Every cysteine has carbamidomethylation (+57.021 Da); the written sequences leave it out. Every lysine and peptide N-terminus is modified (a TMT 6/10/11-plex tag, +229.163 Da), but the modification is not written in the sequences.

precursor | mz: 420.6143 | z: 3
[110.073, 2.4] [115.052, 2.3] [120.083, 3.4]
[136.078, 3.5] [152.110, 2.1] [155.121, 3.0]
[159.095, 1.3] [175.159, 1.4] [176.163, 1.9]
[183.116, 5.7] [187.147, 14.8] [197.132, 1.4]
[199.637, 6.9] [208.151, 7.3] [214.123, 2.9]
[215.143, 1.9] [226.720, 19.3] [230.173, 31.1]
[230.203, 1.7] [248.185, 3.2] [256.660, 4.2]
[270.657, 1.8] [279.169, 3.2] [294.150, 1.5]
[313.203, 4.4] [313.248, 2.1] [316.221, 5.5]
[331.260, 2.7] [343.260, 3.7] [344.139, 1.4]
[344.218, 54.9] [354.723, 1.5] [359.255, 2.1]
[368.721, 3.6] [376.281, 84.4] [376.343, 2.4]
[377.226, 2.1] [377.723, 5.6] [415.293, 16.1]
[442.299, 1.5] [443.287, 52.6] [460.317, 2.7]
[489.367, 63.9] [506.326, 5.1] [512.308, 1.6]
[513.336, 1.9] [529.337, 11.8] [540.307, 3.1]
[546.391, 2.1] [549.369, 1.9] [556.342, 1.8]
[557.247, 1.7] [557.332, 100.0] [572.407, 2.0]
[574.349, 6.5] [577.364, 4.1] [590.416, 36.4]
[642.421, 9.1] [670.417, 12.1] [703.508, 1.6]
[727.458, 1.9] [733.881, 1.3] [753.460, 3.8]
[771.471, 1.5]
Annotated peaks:
y1 +K: 376.28
y2 +L: 489.37
y3 +T: 590.42
y4 +I: 703.51
b1 +N: 344.22
b2 +V: 443.29
b3 +N: 557.33
b4 +I: 670.42
b5 +T: 771.47
y1-NH3: 359.26
y3-H2O: 572.41
b3-NH3: 540.31
b5-H2O: 753.46
a1: 316.22
a2: 415.29
a3: 529.34
a4: 642.42
internal IT-CO: 187.15
internal IT-H2O: 197.13
internal VN: 214.12
internal IT: 215.14
intact tag: 230.17
What it could be:
* NVNITLK, probability 99%
Molecular formula: C51[13C]8H104N12[15N]2O15
Theoretical neutral mass: 1258.8015 Da
Explained intensity: 79%
Bonds covered: 6 of 6
Precursor neutral mass: 1258.821 Da
Order taken from the database: none

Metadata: The sample was obtained from Arabidopsis thaliana. Digestion was done with trypsin. The mass spectrometer used was Q Exactive, with HCD as the fragmentation method.